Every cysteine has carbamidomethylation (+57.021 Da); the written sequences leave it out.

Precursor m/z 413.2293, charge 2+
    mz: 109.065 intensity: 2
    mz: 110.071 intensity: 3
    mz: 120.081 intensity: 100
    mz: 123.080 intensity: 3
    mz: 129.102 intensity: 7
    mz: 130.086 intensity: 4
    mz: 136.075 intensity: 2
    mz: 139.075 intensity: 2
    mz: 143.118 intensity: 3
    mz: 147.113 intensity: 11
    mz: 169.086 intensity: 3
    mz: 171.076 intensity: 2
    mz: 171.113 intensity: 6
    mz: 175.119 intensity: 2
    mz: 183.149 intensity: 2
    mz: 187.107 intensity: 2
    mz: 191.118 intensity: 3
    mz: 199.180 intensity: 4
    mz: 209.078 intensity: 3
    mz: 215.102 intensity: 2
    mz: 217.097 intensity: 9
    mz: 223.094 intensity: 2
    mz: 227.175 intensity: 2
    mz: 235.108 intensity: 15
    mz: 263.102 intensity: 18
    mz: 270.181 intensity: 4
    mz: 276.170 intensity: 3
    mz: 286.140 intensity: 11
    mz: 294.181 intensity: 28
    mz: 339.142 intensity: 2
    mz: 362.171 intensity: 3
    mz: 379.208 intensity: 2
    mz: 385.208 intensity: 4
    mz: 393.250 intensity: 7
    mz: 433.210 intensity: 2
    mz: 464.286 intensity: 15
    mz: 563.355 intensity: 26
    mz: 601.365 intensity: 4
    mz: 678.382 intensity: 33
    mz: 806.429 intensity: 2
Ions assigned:
ion	m/z
imm F	120.08
y1-H2O	129.10
y1-NH3	130.09
int. VA-CO	143.12
y1	147.11
int. VA	171.11
int. DV-CO	187.11
int. DV	215.10
a2	235.11
b2	263.10
int. VAV	270.18
y2-H2O	276.17
int. DVA	286.14
y2	294.18
b3	362.17
int. DVAV	385.21
y3	393.25
b4	433.21
y4	464.29
y5	563.36
y6	678.38
Plausible peptides:
1. FDVAVFK	high
Modified residues: none | Formula: C41H60N8O10 | Precursor mass error: +1.0 ppm | Bond coverage: 6 of 6 | Residues the ladder does not order: none

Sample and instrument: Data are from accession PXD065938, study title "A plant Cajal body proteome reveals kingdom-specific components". Biological source: Nicotiana benthamiana. The protease used was trypsin. Processing: isotope clusters collapsed and converted to charge 1; other peaks left as measured.